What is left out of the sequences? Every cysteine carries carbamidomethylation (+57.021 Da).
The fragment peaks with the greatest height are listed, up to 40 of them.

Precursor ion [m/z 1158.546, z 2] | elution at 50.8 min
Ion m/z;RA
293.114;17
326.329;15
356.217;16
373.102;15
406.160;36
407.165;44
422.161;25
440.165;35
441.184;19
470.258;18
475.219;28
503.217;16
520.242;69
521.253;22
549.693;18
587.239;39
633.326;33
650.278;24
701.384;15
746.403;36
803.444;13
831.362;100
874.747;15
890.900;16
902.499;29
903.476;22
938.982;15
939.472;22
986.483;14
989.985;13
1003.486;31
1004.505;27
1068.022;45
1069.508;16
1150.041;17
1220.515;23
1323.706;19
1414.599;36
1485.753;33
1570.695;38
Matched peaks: 440.165 = y3, 587.239 = y4, 831.362 = y6, 1220.515 = y9, 1414.599 = y11, 1570.695 = y13, 520.242 = b4, 633.326 = b5, 746.403 = b6, 803.444 = b7, 902.499 = b8, 1485.753 = b13, 938.982 = b16++, 1003.486 = b17++, 1068.022 = b18++, 293.114 = y2-H2O, 422.161 = y3-H2O, 503.217 = b4-NH3, 1150.041 = prec-NH3++, 356.217 = ELL internal, 406.160 = FEE internal
Putative peptide: YNELLLGVGHPEYPFFEEY (0.99)
Modified residues: none; Chemical formula: C112H150N22O32; Theoretical neutral mass: 2315.0787 Da; Bonds covered: 11 of 18

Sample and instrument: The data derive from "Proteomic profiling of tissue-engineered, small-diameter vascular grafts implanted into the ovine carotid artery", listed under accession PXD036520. The sample was obtained from Ovis aries. enzyme=trypsin. Acquired on timsTOF Pro.